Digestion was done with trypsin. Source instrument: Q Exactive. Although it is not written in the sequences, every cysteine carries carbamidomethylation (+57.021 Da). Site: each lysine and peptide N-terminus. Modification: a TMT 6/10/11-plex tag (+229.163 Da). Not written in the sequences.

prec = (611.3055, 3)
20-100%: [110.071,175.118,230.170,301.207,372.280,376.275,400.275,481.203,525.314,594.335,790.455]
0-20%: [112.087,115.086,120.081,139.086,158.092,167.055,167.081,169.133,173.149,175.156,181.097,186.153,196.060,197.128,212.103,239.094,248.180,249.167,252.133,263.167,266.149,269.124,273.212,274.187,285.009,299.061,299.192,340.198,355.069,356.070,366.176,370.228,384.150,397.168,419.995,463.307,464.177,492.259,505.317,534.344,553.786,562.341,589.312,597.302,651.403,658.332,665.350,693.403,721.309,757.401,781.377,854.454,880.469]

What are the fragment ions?
400.275: b2
230.170: whole tag
301.207: b1
525.314: y5-CH4SO
175.118: y1
372.280: a2
481.203: internal PPGND
589.312: y5
273.212: a1
384.150: internal PGND
658.332: y6-H3PO4
366.176: internal PPGN
880.469: b7
269.124: internal PGN
651.403: b5
854.454: y8-H3PO4
757.401: y7-H3PO4
112.087: imm R-NH3
158.092: y1-NH3
274.187: y2
252.133: internal PPG
492.259: y4

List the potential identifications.
AVPPGNDPVS[Phospho]PAM[Oxidation]VR (confidence 99%)

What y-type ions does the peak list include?
y1, y2, y4 and y5.

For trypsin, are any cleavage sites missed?
No, none.

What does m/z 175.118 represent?
The ion y1 gives the peak at m/z 175.118; it corresponds to the last residue (R), charge 1+.

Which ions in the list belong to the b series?
b1, b2, b5 and b7.